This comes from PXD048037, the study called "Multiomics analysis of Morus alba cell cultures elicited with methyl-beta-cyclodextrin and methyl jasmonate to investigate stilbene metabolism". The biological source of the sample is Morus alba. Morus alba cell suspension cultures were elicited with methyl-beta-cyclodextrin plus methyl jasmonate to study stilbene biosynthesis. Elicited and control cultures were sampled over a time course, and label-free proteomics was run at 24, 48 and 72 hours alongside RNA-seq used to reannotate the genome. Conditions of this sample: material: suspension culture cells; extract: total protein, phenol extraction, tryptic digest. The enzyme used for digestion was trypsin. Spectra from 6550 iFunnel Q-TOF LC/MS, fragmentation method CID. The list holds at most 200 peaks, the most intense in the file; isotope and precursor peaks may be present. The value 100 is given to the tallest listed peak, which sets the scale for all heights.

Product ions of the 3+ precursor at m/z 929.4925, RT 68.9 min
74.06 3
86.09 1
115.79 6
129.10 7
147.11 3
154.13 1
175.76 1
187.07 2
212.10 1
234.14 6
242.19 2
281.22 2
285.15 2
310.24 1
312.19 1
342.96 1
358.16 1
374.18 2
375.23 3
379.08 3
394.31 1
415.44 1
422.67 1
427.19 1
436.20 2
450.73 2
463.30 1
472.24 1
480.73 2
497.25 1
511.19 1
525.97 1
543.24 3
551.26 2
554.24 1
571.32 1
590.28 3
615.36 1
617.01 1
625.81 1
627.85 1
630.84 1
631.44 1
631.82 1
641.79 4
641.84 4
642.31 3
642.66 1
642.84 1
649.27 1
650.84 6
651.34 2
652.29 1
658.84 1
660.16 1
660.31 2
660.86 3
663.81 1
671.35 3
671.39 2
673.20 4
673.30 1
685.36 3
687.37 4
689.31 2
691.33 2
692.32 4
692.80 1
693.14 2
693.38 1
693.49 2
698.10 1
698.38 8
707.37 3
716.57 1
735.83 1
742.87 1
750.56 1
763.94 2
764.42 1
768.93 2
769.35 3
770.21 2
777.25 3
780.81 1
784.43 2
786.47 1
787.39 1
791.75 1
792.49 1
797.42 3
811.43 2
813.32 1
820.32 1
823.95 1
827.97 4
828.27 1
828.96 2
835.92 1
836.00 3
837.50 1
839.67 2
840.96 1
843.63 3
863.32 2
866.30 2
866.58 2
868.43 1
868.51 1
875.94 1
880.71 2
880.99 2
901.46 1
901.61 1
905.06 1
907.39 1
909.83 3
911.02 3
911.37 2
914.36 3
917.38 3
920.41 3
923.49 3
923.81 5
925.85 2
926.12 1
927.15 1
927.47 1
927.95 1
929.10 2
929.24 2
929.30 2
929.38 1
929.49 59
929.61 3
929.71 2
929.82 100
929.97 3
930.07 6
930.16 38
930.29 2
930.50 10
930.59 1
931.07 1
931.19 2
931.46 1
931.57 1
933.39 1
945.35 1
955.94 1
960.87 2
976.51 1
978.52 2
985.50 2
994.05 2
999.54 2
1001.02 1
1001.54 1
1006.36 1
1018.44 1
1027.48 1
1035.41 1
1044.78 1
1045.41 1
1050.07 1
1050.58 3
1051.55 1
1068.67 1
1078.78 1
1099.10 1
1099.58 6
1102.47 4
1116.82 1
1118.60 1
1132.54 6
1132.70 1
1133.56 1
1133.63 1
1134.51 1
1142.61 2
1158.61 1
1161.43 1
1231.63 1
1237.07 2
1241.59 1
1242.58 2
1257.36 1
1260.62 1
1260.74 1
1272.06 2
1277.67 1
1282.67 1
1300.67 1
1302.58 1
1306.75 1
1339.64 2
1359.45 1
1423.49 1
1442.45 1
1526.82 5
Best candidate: ALNDHHVLLEGTLLKPNMVTPGSDSK, highly likely, 90%
Molecular formula: C121H200N34O39S
Calculated mass: 2785.4433 Da
Mass error: +4.4 ppm
Share of listed intensity explained: 49%
Bonds covered: 13 of 25
Protein match: Fructose-bisphosphate aldolase (L484_013808, W9QQH1)
Residues: 211-236
Measured neutral mass: 2785.456 Da
Order not shown by the fragments: A1-H5, L9-E10, G11-T12, P16-V19, P21-G22, S23-S25
Ion assignments: 147.11: y1, 436.20: y4, 590.28: y6, 691.33: y7, 1132.54: y11, 1260.62: y12, 1050.07: y20^2+, 1118.60: y21^2+, 551.26: b5, 787.39: b7, 450.73: b8^2+, 1142.61: b10, 1300.67: b12, 650.84: b12^2+, 707.37: b13^2+, 1526.82: b14, 827.97: b15^2+, 1099.10: b20^2+, 129.10: y1-H2O, 673.30: y7-H2O, 1018.44: y10-NH3, 1282.67: b12-H2O, 641.84: b12-H2O^2+, 642.31: b12-NH3^2+, 698.38: b13-H2O^2+, 923.49: precursor-H2O^3+, 923.81: precursor-NH3^3+, 929.49: precursor^3+, 463.30: internal HVLL, 86.09: imm(L/I), 651.34: b12^2+ isotope, 929.82: precursor^3+ isotope, 930.16: precursor^3+ 2nd isotope